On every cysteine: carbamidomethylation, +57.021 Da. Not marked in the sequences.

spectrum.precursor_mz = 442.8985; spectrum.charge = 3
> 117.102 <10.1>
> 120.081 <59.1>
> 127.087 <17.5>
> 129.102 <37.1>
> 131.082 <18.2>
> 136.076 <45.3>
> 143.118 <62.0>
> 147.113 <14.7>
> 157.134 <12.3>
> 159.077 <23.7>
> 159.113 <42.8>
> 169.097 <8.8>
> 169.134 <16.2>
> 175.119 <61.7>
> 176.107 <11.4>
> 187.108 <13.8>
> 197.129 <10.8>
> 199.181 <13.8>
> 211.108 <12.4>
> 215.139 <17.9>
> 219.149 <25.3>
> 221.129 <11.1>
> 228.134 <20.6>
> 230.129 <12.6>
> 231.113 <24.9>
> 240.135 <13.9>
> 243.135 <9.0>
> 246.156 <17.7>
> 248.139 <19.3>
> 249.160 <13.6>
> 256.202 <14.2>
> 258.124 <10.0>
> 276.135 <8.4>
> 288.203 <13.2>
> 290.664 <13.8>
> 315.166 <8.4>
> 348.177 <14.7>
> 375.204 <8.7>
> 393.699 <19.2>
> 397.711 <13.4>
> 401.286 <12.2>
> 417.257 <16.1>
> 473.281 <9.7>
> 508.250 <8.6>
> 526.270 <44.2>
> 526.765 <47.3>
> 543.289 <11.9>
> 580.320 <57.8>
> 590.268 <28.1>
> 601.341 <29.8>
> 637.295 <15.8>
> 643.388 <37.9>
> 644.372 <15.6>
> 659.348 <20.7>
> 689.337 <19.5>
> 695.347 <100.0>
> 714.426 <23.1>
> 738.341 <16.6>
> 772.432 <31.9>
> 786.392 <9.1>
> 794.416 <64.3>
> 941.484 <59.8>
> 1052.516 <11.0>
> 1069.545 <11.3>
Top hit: ASVQFVDYNKR, probability 0.99
Elemental formula: C59H91N17O18 | Theoretical neutral mass: 1325.6728 Da | Taxon: Homo sapiens | Observed mass: 1325.674 Da
Assignments:
m/z 695.347: y5
m/z 794.416: y6
m/z 175.119: y1
m/z 941.484: y7
m/z 120.081: Imm-F
m/z 580.320: y4
m/z 526.765: y8-NH3^2
m/z 136.076: Imm-Y
m/z 526.270: y8-H2O^2
m/z 159.113: int SV-CO
m/z 159.077: b2
m/z 228.134: int VQ
m/z 248.139: int QF-CO
m/z 131.082: a2
m/z 417.257: y3
m/z 348.177: y5^2
m/z 240.135: b3-H2O
m/z 187.108: int SV
m/z 290.664: y4^2
m/z 397.711: y6^2
m/z 1069.545: y8
m/z 1052.516: y8-NH3
m/z 169.097: int SV-H2O
m/z 375.204: int VQF
m/z 315.166: int SVQ
m/z 276.135: int QF

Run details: The biological material was derived from Homo sapiens. Conditions of this sample: clinical group: histologically normal; time: adult; material: natural killer cells; extract: SDS-PAGE gel protein fractionation; method: gel fractionation, LTQ Orbitrap Elite; fraction: 10. Proteins were digested with trypsin. Fragmentation was carried out by HCD.